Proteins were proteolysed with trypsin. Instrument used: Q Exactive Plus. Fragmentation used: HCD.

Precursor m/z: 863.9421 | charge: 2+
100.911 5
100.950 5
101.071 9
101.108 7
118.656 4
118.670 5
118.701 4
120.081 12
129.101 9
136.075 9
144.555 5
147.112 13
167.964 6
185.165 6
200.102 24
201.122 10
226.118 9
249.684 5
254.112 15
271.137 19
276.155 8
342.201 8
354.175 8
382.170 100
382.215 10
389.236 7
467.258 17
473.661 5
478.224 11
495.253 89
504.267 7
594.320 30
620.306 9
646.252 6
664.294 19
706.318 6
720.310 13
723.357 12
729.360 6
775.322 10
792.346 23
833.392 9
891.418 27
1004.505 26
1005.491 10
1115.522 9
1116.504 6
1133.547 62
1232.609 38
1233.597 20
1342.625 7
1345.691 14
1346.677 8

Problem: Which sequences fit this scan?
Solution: [-17.0265]-QAAQLVELVQC[+57.0215]DLEK
Confidence in the match: 0.99
Other possibilities: none

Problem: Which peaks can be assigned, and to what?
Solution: {"147.112": "y1", "276.155": "y2", "389.236": "y3", "504.267": "y4", "664.294": "y5", "792.346": "y6", "891.418": "y7", "1004.505": "y8", "1133.547": "y9", "1232.609": "y10", "1345.691": "y11", "254.112": "b3", "382.170": "b4", "495.253": "b5", "594.320": "b6", "723.357": "b7", "129.101": "y1-H2O", "775.322": "y6-NH3", "1115.522": "y9-H2O", "1116.504": "y9-NH3", "478.224": "b5-NH3", "226.118": "a3", "354.175": "a4", "467.258": "a5", "200.102": "internal-AQ", "271.137": "internal-AAQ", "342.201": "internal-LVE", "101.071": "Q immonium", "101.108": "K immonium"}

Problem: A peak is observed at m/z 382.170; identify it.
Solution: That peak, m/z 382.170, is b4: the first 4 residues (QAAQ), charge 1+.

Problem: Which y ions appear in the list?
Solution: y1, y2, y3, y4, y5, y6, y7, y8, y9, y10 and y11.

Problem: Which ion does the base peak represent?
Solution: The identity of the m/z 382.170 peak is b4: the first 4 residues (QAAQ), charge 1+.